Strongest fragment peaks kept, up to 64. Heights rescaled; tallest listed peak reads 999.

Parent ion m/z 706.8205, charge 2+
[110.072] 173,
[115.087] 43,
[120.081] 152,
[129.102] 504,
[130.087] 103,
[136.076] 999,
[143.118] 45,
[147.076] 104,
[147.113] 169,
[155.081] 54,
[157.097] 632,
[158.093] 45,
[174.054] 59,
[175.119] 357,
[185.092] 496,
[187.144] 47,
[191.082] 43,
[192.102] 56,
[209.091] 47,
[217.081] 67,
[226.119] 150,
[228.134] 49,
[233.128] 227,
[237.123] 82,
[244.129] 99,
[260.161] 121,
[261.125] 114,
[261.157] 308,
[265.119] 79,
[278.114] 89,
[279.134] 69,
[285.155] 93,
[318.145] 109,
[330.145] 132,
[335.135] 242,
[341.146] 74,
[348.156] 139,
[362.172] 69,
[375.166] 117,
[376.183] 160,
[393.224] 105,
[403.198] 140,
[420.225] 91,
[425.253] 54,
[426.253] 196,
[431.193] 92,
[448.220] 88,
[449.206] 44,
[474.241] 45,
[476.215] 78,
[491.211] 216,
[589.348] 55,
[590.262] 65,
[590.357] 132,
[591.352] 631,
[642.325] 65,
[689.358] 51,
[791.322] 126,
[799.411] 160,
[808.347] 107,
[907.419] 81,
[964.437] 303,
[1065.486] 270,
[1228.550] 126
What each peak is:
* 147.113 = y1
* 261.157 = y2
* 376.183 = y3
* 491.211 = y4
* 808.347 = y6
* 907.419 = y7
* 964.437 = y8
* 1065.486 = y9
* 1228.550 = y10
* 185.092 = b2
* 348.156 = b3
* 449.206 = b4
* 129.102 = y1-18
* 130.087 = y1-17
* 244.129 = y2-17
* 791.322 = y6-17
* 330.145 = b3-18
* 431.193 = b4-18
* 157.097 = a2
* 233.128 = internal PY-28
* 237.123 = internal YT-28
* 261.125 = internal PY
* 265.119 = internal YT
* 318.145 = internal VW(+31.99)
* 362.172 = internal PYT
* 375.166 = internal GVW(+31.99)
* 476.215 = internal TGVW(+31.99)
* 136.076 = immonium Y
Candidate sequences: {"SPYTGVW(+31.99)VDDNK": "high"}
Error: +0.6 ppm
Explained intensity: 60%
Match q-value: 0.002
Neutral mass: 1411.626 Da

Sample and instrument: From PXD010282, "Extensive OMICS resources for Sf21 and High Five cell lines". The study covers Spodoptera frugiperda and Trichoplusia ni. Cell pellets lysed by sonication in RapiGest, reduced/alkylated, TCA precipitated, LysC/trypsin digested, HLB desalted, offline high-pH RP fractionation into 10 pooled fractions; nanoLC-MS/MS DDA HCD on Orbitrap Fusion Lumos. Experimental condition: strain: Sf21; material: cells; extract: tryptic peptides, high pH reversed-phase prefractionated; method: MaxQuant Andromeda peak list, HCD FTMS. Proteolytic enzyme: trypsin. Fragment peaks have been charge-reduced to 1+ wherever their charge could be determined.